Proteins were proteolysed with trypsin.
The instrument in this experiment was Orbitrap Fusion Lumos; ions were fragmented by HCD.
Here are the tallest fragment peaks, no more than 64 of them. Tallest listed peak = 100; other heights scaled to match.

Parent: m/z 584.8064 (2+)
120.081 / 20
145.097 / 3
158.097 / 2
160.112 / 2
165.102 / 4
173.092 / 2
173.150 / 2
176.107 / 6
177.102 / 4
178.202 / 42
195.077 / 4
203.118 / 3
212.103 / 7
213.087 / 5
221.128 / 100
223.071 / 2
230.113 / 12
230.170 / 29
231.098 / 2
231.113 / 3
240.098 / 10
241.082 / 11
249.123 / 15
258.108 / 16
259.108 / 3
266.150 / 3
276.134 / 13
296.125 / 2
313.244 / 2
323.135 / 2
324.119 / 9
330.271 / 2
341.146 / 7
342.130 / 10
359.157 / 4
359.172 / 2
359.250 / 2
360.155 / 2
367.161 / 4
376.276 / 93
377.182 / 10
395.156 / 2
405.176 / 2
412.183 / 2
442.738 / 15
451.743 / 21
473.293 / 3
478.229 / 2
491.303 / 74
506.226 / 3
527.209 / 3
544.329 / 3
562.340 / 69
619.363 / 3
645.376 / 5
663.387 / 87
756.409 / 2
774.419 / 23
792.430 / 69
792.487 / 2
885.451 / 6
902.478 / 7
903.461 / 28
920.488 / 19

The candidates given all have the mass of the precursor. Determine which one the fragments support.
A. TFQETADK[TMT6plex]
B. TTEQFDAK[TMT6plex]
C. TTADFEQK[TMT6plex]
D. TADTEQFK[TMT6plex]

Choice A, TFQETADK[TMT6plex]. Matched ions (b and y): 9 for A, 2 for B, 1 for C and 2 for D.

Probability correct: 0.99
Marked peaks: 221.128 is a2 | 376.276 is y1 | 663.387 is y4 | 491.303 is y2 | 562.340 is y3 | 792.430 is y5 | 230.170 is whole tag | 903.461 is y6-17 | 774.419 is y5-18 | 451.743 is y6-18^2+ | 120.081 is immonium F | 920.488 is y6 | 258.108 is int QE | 249.123 is b2 | 276.134 is int FQ | 230.113 is int QE-28 | 377.182 is b3 | 240.098 is int QE-18 | 902.478 is y6-18 | 341.146 is int QET-18 | 213.087 is int ET-18 | 645.376 is y4-18 | 359.157 is int QET | 145.097 is int TA-28 | 506.226 is b4 | 231.113 is b2-18 | 544.329 is y3-18 | 473.293 is y2-18 | 359.172 is b3-18 | 173.092 is int TA | 231.098 is int ET | 359.250 is y1-17 | 405.176 is int FQE | 478.229 is a4 | 360.155 is b3-17